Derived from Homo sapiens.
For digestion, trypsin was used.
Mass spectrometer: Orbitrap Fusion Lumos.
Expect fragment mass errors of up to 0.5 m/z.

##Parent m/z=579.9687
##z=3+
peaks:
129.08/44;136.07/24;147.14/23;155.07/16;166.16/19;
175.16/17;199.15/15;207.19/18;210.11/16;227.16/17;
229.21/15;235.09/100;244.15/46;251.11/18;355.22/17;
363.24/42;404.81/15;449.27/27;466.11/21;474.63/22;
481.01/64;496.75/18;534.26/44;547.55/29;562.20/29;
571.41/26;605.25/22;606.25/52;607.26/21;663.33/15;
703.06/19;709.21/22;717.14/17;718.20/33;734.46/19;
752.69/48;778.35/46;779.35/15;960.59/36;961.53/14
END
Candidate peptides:
#1 PHVDITDPEKPHQPK (very strong)
Calculated monoisotopic mass: 1736.8846 Da
Matched intensity: 64%
Bonds covered: 10 of 14
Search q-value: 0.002
Protein match: Isoform 2 of NADH dehydrogenase [ubiquinone] flavoprotein 3, mitochondrial (NDUFV3, P56181-2)
Protein positions: 214-228
Organism: Homo sapiens
Precursor neutral mass: 1736.884 Da
Order taken from the database: P1-H2, P8-E9, P11-Q13
Annotation: 129.08 is y(1)-H2O+, 147.14 is y(1)+, 207.19 is a(2)+, 227.16 is y(2)-NH3+, 235.09 is b(2)+, 244.15 is y(2)+, 355.22 is y(3)-NH3+, 449.27 is b(4)+, 481.01 is y(8)++, 534.26 is a(5)+, 562.20 is b(5)+, 606.25 is y(5)+, 607.26 is y(5)+ 13C, 663.33 is b(6)+, 703.06 is y(12)++, 734.46 is y(6)+, 752.69 is y(13)++, 778.35 is b(7)+, 779.35 is b(7)+ 13C, 960.59 is y(8)+, 961.53 is y(8)+ 13C